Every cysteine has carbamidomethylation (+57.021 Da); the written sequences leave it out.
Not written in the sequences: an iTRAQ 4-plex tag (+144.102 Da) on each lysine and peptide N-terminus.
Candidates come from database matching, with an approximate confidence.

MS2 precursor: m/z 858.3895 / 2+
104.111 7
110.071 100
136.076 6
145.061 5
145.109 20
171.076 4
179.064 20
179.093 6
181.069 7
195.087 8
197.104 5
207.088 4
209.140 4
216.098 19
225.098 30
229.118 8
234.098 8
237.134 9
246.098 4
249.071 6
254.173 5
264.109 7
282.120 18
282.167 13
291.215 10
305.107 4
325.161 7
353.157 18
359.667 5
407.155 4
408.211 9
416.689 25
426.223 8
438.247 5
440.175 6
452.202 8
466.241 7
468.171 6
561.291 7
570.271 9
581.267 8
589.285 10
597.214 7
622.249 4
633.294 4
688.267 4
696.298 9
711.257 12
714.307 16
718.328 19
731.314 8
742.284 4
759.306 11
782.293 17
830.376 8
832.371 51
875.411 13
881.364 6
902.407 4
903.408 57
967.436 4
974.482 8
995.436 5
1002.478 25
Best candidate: HGSYENAVHSGALDD (confidence 99%)
Modifications: only the fixed ones; Molecular formula: C69[13C]3H106N21[15N]O27; Monoisotopic mass: 1714.7669 Da; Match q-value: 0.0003; Protein's organism: Mus musculus
Peak assignments: 110.07 [H immonium]; 136.08 [Y immonium]; 145.06 [internal GS]; 145.11 [tag ion]; 197.10 [internal HS-CO]; 207.09 [internal HS-H2O]; 209.14 [internal VH-CO]; 216.10 [internal SGA]; 225.10 [internal HS]; 229.12 [internal LD]; 237.13 [internal VH]; 249.07 [y(2)]; 254.17 [a(1)]; 264.11 [internal HSG-H2O]; 282.12 [internal HSG]; 282.17 [b(1)]; 353.16 [internal HSGA]; 407.16 [internal YEN]; 408.21 [b(3)-H2O]; 426.22 [b(3)]; 452.20 [b(7)++]; 561.29 [a(4)]; 570.27 [b(9)++]; 589.29 [b(4)]; 633.29 [b(11)-H2O++]; 696.30 [y(7)-H2O]; 714.31 [y(7)]; 718.33 [b(5)]; 832.37 [b(6)]; 875.41 [a(7)]; 903.41 [b(7)]; 974.48 [a(8)]; 1002.48 [b(8)]

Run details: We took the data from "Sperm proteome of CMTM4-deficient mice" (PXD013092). Source species: Mus musculus. Cmtm4 knockout mice made by CRISPR-Cas9 show male infertility. Sperm proteins from pooled knockout and wild-type mice were compared by iTRAQ-labelled quantitative proteomics. Proteolysis was carried out with trypsin. The data come from Q Exactive.